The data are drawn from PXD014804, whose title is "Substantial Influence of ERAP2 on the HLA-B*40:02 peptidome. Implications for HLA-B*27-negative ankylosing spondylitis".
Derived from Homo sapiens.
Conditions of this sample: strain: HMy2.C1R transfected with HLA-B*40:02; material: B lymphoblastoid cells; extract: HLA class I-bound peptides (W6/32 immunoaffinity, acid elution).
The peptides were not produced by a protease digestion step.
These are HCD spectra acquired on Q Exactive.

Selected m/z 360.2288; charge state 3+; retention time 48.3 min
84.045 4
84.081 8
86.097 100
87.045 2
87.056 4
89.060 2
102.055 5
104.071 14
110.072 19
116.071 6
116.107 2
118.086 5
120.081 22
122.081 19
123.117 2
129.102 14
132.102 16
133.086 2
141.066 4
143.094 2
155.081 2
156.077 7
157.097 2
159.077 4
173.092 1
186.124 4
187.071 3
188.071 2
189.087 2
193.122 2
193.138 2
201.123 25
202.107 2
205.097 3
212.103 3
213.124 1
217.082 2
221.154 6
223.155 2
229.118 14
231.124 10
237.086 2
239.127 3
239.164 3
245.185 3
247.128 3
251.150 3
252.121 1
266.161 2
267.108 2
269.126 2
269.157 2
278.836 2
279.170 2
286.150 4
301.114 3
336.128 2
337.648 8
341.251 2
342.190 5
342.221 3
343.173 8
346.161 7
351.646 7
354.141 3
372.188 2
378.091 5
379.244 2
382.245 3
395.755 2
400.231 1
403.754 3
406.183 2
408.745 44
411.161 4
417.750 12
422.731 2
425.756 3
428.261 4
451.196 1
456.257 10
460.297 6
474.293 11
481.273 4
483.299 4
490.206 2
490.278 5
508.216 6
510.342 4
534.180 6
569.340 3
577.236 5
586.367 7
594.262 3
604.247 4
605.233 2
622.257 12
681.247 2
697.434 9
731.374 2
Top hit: REGLIKHIL
Assignment confidence: 99%
Mods: none
Calculated mass: 1077.6659 Da
Bond coverage: 7 of 8
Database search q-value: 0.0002
Protein: Inositol polyphosphate 5-phosphatase OCRL (OCRL, Q01968)
Taxon: Homo sapiens
Precursor neutral mass: 1077.665 Da
Ion assignments:
imm. L/I 86.097
b7-H2O++ 408.745
imm. H 110.072
y1 132.102
b7++ 417.750
b8++ 474.293
b4 456.257
b6 697.434
b3 343.173
imm. K-NH3 84.081
imm. E 102.055
a4 428.261
y4 510.342
imm. E-H2O 84.045
b2 286.150
y2 245.185
y3 382.245
b5 569.340
b2-NH3 269.126
internal IKH 379.244